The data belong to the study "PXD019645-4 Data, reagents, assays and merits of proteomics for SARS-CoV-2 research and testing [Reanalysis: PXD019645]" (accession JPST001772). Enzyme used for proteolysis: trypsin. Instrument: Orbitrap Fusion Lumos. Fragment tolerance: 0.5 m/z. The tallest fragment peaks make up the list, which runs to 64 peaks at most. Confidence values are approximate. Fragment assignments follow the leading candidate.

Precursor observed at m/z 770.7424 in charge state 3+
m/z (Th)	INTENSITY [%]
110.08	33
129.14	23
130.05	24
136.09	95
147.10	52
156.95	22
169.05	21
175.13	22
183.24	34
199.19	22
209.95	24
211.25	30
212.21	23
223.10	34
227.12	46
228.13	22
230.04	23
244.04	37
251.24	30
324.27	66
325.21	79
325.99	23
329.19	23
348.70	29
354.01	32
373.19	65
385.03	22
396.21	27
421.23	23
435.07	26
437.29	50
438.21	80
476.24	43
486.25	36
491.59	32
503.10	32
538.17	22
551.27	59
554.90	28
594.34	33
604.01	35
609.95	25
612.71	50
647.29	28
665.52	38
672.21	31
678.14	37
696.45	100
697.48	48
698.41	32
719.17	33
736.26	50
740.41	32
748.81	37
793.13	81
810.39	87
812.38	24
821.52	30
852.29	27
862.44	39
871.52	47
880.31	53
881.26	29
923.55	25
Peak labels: 130.05 [y1-NH3], 136.09 [Imm-Y], 147.10 [y1], 329.19 [b3], 348.70 [y6²⁺], 373.19 [y3], 476.24 [b4], 486.25 [y4], 612.71 [b11²⁺], 665.52 [y11²⁺], 696.45 [y6], 697.48 [y6 M+1], 736.26 [b6], 810.39 [y7], 852.29 [a8], 880.31 [b8], 881.26 [b8 M+1], 923.55 [y8]
ID: DGRFPYGSTQDYLNPIILIK, firm
Formula: C107H164N26O31; Calculated mass: 2309.2056 Da; Error: -0.1 ppm; Explained intensity: 36%; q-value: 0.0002; Precursor neutral mass: 2309.205 Da; Order taken from the database: D1-R3, P5-Y6, G7-S8, Q10-D11, P15-I16